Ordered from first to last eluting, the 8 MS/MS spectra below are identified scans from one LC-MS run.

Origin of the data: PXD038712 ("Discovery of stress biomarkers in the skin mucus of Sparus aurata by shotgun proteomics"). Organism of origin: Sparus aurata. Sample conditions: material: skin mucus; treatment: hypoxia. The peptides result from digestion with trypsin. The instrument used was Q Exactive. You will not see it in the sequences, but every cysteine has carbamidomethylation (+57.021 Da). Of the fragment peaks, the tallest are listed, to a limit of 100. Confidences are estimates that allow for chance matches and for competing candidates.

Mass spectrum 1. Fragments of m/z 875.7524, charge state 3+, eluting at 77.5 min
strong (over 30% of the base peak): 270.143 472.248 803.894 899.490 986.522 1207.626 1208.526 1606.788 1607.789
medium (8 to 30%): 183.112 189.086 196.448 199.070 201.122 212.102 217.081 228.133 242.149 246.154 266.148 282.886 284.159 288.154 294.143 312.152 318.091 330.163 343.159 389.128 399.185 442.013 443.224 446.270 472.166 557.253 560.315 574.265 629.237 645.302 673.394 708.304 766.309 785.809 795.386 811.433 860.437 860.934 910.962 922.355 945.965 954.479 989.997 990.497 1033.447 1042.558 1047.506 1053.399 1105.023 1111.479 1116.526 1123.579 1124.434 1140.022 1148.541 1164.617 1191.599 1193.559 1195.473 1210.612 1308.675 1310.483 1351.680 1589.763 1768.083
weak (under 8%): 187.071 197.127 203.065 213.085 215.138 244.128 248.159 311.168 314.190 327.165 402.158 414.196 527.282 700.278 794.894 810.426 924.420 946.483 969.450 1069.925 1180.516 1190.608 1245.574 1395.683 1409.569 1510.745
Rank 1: ESISDDASTLPNGQSHSPELNGLTR - 99%
Fragment annotation: 189.086 -> a2 | 199.070 -> b2-H2O | 217.081 -> b2 | 270.143 -> int(SIS-H2O) | 288.154 -> int(SIS) | 312.152 -> b3-H2O | 318.091 -> int(SDD) | 330.163 -> b3 | 389.128 -> int(SDDA) | 399.185 -> b4-H2O | 414.196 -> int(ELNG) | 446.270 -> y4 | 560.315 -> y5 | 629.237 -> b6-H2O | 673.394 -> y6 | 700.278 -> b7-H2O | 794.894 -> y15-H2O²⁺ | 795.386 -> y15-NH3²⁺ | 803.894 -> y15²⁺ | 860.437 -> y16²⁺ | 860.934 -> y16²⁺ iso1 | 899.490 -> y8 | 910.962 -> y17²⁺ | 945.965 -> y18-NH3²⁺ | 954.479 -> y18²⁺ | 986.522 -> y9 | 989.997 -> y19²⁺ | 990.497 -> y19²⁺ iso1 | 1047.506 -> y20²⁺ | 1105.023 -> y21²⁺ | 1123.579 -> y10 | 1140.022 -> y22-NH3²⁺ | 1148.541 -> y22²⁺ | 1210.612 -> y11 | 1395.683 -> y13 | 1589.763 -> y15-NH3 | 1606.788 -> y15 | 1607.789 -> y15 iso1

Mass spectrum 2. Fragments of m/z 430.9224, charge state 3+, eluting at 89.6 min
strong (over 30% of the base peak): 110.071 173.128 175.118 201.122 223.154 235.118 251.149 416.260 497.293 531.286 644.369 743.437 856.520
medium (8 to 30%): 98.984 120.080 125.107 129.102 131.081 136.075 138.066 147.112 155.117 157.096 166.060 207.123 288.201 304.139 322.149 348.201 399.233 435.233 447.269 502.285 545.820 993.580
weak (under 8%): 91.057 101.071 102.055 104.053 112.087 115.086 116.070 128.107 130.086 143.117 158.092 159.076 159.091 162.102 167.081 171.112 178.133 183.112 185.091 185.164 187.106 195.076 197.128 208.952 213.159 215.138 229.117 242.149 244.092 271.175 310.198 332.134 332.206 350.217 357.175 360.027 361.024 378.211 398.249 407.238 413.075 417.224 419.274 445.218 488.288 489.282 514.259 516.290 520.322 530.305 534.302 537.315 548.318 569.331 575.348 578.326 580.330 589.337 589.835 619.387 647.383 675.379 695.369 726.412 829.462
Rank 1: LSPHLVLDQLR - 99%
Fragment annotation: 101.071 -> imm. Q | 110.071 -> imm. H | 112.087 -> imm. R-NH3 | 157.096 -> int(SP-CO) | 158.092 -> y1-NH3 | 167.081 -> int(SP-H2O) | 173.128 -> a2 | 175.118 -> y1 | 183.112 -> b2-H2O | 185.091 -> int(SP) | 185.164 -> int(LV-CO) | 201.122 -> b2 | 207.123 -> int(PH-CO) | 213.159 -> int(LV) | 223.154 -> int(HL-CO) | 229.117 -> int(LD) | 235.118 -> int(PH) | 242.149 -> int(QL) | 244.092 -> int(DQ) | 251.149 -> int(HL) | 271.175 -> y2-NH3 | 288.201 -> y2 | 304.139 -> int(SPH-H2O) | 322.149 -> int(SPH) | 348.201 -> int(PHL) | 350.217 -> int(HLV) | 357.175 -> int(LDQ) | 398.249 -> y3-H2O | 399.233 -> y3-NH3 | 407.238 -> a4 | 416.260 -> y3 | 417.224 -> b4-H2O | 435.233 -> b4 | 447.269 -> int(PHLV) | 488.288 -> y8-H2O²⁺ | 497.293 -> y8²⁺ | 502.285 -> b9²⁺ | 514.259 -> y4-NH3 | 520.322 -> a5 | 530.305 -> b5-H2O | 531.286 -> y4 | 545.820 -> y9²⁺ | 548.318 -> b5 | 580.330 -> y10-H2O²⁺ | 589.337 -> y10²⁺ | 589.835 -> y10²⁺ iso1 | 619.387 -> a6 | 644.369 -> y5 | 647.383 -> b6 | 675.379 -> int(PHLVLD) | 726.412 -> y6-NH3 | 743.437 -> y6 | 856.520 -> y7 | 993.580 -> y8

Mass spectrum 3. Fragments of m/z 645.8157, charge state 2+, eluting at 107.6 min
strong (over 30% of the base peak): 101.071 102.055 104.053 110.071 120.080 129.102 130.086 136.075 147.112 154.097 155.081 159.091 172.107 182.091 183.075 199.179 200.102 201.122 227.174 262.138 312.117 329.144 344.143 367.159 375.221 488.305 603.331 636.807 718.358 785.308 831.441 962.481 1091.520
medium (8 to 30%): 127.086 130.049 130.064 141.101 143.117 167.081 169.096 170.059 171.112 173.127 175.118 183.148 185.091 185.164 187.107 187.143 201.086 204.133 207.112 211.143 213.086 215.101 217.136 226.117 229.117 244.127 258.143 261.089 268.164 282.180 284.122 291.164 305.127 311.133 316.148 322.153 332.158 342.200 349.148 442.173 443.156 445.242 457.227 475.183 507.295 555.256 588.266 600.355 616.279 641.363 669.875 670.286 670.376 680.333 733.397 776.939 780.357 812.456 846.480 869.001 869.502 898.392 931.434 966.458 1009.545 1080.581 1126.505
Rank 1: QAEMLDDLLDK - 99%
Fragment annotation: 101.071 -> a1 | 102.055 -> imm. E | 104.053 -> imm. M | 129.102 -> y1-H2O | 130.086 -> y1-NH3 | 147.112 -> y1 | 172.107 -> a2 | 182.091 -> b2-H2O | 183.075 -> b2-NH3 | 199.179 -> int(LL-CO) | 200.102 -> b2 | 201.086 -> int(AE) | 201.122 -> int(LD-CO) | 227.174 -> int(LL) | 229.117 -> int(LD) | 244.127 -> y2-H2O | 261.089 -> int(EM) | 262.138 -> y2 | 311.133 -> b3-H2O | 312.117 -> b3-NH3 | 329.144 -> b3 | 342.200 -> int(DLL) | 344.143 -> int(LDD) | 375.221 -> y3 | 442.173 -> b4-H2O | 443.156 -> b4-NH3 | 457.227 -> int(LDDL) | 475.183 -> int(MLDD) | 488.305 -> y4 | 555.256 -> b5-H2O | 603.331 -> y5 | 636.807 -> p-H2O²⁺ | 670.286 -> b6-H2O | 718.358 -> y6 | 785.308 -> b7-H2O | 831.441 -> y7 | 898.392 -> b8-H2O | 962.481 -> y8 | 1091.520 -> y9 | 1126.505 -> b10-H2O
Probably mixed in: LPAYLTVQMVR/2 at m/z 645.87, with 175.118 -> y1 | 211.143 -> b2 | 282.180 -> b3 | 445.242 -> b4 | 733.397 -> y6 | 846.480 -> y7 | 1009.545 -> y8 | 1080.581 -> y9

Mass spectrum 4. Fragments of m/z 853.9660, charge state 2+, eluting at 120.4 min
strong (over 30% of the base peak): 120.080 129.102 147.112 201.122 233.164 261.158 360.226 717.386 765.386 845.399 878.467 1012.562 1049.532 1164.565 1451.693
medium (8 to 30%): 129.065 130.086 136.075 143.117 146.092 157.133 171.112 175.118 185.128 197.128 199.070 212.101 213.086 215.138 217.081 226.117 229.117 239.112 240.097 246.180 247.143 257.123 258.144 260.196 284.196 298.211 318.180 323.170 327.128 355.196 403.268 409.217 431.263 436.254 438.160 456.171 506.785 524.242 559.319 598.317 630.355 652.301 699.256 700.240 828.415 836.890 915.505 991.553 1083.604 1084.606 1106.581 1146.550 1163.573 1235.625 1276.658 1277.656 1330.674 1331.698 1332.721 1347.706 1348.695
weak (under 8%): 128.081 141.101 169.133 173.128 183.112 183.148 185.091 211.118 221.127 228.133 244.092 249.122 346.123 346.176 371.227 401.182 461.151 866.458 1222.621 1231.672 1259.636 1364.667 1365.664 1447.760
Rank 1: LFVALNGFQSAGNQLK - 99%
Fragment annotation: 120.080 -> imm. F | 129.102 -> y1-H2O | 130.086 -> y1-NH3 | 147.112 -> y1 | 233.164 -> a2 | 260.196 -> y2 | 261.158 -> b2 | 284.196 -> int(VAL) | 318.180 -> int(FVA) | 360.226 -> b3 | 371.227 -> y3-NH3 | 403.268 -> a4 | 431.263 -> b4 | 559.319 -> y5 | 630.355 -> y6 | 717.386 -> y7 | 828.415 -> y8-NH3 | 1049.532 -> y10 | 1146.550 -> y11-NH3 | 1163.573 -> y11 | 1259.636 -> y12-NH3 | 1276.658 -> y12 | 1277.656 -> y12 iso1 | 1330.674 -> y13-NH3 | 1347.706 -> y13

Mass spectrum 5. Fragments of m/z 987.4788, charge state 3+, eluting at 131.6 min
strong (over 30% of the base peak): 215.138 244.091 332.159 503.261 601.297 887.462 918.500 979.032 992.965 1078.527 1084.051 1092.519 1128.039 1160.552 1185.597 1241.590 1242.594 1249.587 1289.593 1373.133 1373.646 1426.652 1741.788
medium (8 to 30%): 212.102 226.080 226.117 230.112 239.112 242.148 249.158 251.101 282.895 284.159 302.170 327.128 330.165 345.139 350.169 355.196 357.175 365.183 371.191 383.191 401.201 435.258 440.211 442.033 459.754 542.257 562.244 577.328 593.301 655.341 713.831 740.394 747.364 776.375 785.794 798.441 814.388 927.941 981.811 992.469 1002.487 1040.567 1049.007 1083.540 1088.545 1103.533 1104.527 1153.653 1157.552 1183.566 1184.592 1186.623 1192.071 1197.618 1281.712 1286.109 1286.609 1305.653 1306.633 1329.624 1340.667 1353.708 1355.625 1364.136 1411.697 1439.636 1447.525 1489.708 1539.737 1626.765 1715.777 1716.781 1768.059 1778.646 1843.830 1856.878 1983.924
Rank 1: TLSSSTQASIEIDSLHEGTDFYTSITR with an M+1 precursor - 90%
Fragment annotation: 215.138 -> b2 | 284.159 -> b3-H2O | 302.170 -> b3 | 330.165 -> int(SIE) | 371.191 -> b4-H2O | 401.201 -> int(ASIE) | 577.328 -> y5 | 713.831 -> y12²⁺ | 740.394 -> y6 | 776.375 -> b8 | 887.462 -> y7 | 927.941 -> y16²⁺ | 992.469 -> y17²⁺ | 992.965 -> y17²⁺ iso1 | 1002.487 -> y8 | 1049.007 -> y18²⁺ | 1092.519 -> y19²⁺ | 1103.533 -> y9 | 1104.527 -> y9 iso1 | 1128.039 -> y20²⁺ | 1160.552 -> y10 | 1183.566 -> y21-NH3²⁺ | 1289.593 -> y11 | 1329.624 -> y24²⁺ | 1364.136 -> y25-H2O²⁺ | 1373.133 -> y25²⁺ | 1373.646 -> y25²⁺ iso1 | 1426.652 -> y12 | 1539.737 -> y13 | 1626.765 -> y14 | 1741.788 -> y15 | 1856.878 -> b18 | 1983.924 -> y17

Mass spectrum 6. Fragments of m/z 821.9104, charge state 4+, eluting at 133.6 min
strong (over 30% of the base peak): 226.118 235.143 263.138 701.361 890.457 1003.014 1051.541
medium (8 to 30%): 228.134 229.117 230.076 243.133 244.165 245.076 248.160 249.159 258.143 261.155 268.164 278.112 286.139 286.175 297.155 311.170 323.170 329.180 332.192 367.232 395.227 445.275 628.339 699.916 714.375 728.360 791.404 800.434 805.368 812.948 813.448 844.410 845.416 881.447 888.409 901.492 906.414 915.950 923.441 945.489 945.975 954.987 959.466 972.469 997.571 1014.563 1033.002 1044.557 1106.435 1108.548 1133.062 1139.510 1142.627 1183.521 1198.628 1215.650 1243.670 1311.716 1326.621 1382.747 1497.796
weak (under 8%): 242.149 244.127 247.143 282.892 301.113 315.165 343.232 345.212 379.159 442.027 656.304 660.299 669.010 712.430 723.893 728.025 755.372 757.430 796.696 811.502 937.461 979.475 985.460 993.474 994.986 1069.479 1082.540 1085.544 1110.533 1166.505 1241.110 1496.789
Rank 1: VYLENGETYNPPQPTVRPLMTEVCTFTK - 90%
Fragment annotation: 235.143 -> a2 | 248.160 -> y2 | 263.138 -> b2 | 301.113 -> int(ENG) | 323.170 -> int(PPQ) | 379.159 -> int(TYN) | 395.227 -> y3 | 656.304 -> y5 | 669.010 -> y17³⁺ | 701.361 -> y18³⁺ | 755.372 -> y6 | 791.404 -> y13²⁺ | 805.368 -> b7 | 881.447 -> y15-H2O²⁺ | 888.409 -> b8-H2O | 890.457 -> y15²⁺ | 906.414 -> b8 | 945.975 -> y16-NH3²⁺ | 985.460 -> y8 | 1003.014 -> y17²⁺ | 1051.541 -> y18²⁺ | 1069.479 -> b9 | 1108.548 -> y19²⁺ | 1183.521 -> b10
Probably mixed in: LNTVSMWVQLQVPK/2 at m/z 821.95, with 228.134 -> b2 | 244.165 -> y2 | 329.180 -> b3 | 343.232 -> y3 | 712.430 -> y6 | 811.502 -> y7 | 1215.650 -> y10 | 1496.789 -> b13

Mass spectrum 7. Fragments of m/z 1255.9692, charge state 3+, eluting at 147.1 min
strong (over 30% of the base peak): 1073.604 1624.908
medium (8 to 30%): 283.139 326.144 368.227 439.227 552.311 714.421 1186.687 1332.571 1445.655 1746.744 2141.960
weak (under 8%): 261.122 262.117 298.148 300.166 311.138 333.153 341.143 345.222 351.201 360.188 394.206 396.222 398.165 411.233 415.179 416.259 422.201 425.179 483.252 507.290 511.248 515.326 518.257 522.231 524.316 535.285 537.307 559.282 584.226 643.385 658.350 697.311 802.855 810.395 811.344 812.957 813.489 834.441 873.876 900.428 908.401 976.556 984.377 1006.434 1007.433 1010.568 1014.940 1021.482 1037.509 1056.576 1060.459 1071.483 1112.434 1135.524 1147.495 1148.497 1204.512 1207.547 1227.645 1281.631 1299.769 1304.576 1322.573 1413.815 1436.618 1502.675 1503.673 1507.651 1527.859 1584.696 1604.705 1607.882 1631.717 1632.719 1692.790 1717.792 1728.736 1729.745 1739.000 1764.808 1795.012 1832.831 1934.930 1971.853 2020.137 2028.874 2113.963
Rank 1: YFNPIGAHCSGQIGEDPQGIPNNLLPYVAQVAIGR - 99%
Fragment annotation: 261.122 -> int(PY) | 262.117 -> int(FN) | 283.139 -> a2 | 311.138 -> b2 | 326.144 -> int(PNN) | 341.143 -> int(DPQ) | 345.222 -> y3 | 360.188 -> int(PYV) | 396.222 -> int(PQGI) | 398.165 -> int(DPQG) | 415.179 -> int(IGED) | 416.259 -> y4 | 425.179 -> b3 | 439.227 -> int(IPNN) | 515.326 -> y5 | 522.231 -> b4 | 537.307 -> y10²⁺ | 552.311 -> int(PNNLL) | 559.282 -> int(PYVAQ) | 643.385 -> y6 | 658.350 -> int(PYVAQV) | 714.421 -> y7 | 812.957 -> y15²⁺ | 813.489 -> y8 | 873.876 -> b16²⁺ | 900.428 -> b8 | 976.556 -> y9 | 1006.434 -> b19-NH3²⁺ | 1010.568 -> y19²⁺ | 1014.940 -> b19²⁺ | 1056.576 -> y10-NH3 | 1060.459 -> b9 | 1071.483 -> b20²⁺ | 1073.604 -> y10 | 1147.495 -> b10 | 1148.497 -> b10 iso1 | 1186.687 -> y11 | 1204.512 -> b11 | 1299.769 -> y12 | 1304.576 -> a12 | 1332.571 -> b12 | 1413.815 -> y13 | 1445.655 -> b13 | 1502.675 -> b14 | 1503.673 -> b14 iso1 | 1527.859 -> y14 | 1607.882 -> y15-NH3 | 1624.908 -> y15 | 1631.717 -> b15 | 1632.719 -> b15 iso1 | 1728.736 -> b16-H2O | 1729.745 -> b16-H2O iso1 | 1746.744 -> b16 | 1795.012 -> y17 | 1971.853 -> b18 | 2020.137 -> y19 | 2028.874 -> b19 | 2113.963 -> a20 | 2141.960 -> b20

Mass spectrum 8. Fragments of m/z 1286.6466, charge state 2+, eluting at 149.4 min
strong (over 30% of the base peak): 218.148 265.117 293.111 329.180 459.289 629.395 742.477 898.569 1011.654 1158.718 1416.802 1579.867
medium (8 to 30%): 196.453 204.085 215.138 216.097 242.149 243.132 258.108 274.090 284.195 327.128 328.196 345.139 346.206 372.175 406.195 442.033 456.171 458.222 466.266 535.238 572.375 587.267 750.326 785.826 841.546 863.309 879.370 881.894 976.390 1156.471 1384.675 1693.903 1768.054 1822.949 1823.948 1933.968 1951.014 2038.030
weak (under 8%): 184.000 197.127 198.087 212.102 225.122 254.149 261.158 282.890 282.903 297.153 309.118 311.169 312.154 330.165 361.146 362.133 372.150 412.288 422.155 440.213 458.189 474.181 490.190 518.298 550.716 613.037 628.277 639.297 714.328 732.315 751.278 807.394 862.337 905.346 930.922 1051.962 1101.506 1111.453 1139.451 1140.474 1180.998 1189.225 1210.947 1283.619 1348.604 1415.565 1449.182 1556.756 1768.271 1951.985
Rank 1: YELESQENYEEFLGVIGLLQAK - 99%
Fragment annotation: 198.087 -> int(SQ-H2O) | 215.138 -> int(EL-CO) | 216.097 -> int(SQ) | 218.148 -> y2 | 225.122 -> int(EL-H2O) | 242.149 -> int(LQ) | 243.132 -> int(EL) | 258.108 -> int(QE) | 261.158 -> int(FL) | 265.117 -> a2 | 284.195 -> int(IGL) | 293.111 -> b2 | 312.154 -> int(LES-H2O) | 327.128 -> int(ESQ-H2O) | 328.196 -> y3-H2O | 329.180 -> y3-NH3 | 330.165 -> int(LES) | 345.139 -> int(ESQ) | 346.206 -> y3 | 372.150 -> int(QEN) | 372.175 -> int(ELE) | 406.195 -> b3 | 422.155 -> int(YEE) | 458.222 -> int(LESQ) | 459.289 -> y4 | 474.181 -> int(ESQE) | 535.238 -> b4 | 572.375 -> y5 | 629.395 -> y6 | 732.315 -> b6-H2O | 742.477 -> y7 | 750.326 -> b6 | 841.546 -> y8 | 862.337 -> b7-NH3 | 879.370 -> b7 | 898.569 -> y9 | 976.390 -> b8-NH3 | 1011.654 -> y10 | 1139.451 -> b9-NH3 | 1156.471 -> b9 | 1158.718 -> y11 | 1416.802 -> y13 | 1579.867 -> y14 | 1693.903 -> y15 | 1822.949 -> y16 | 1823.948 -> y16 iso1 | 1933.968 -> y17-NH3 | 1951.014 -> y17 | 2038.030 -> y18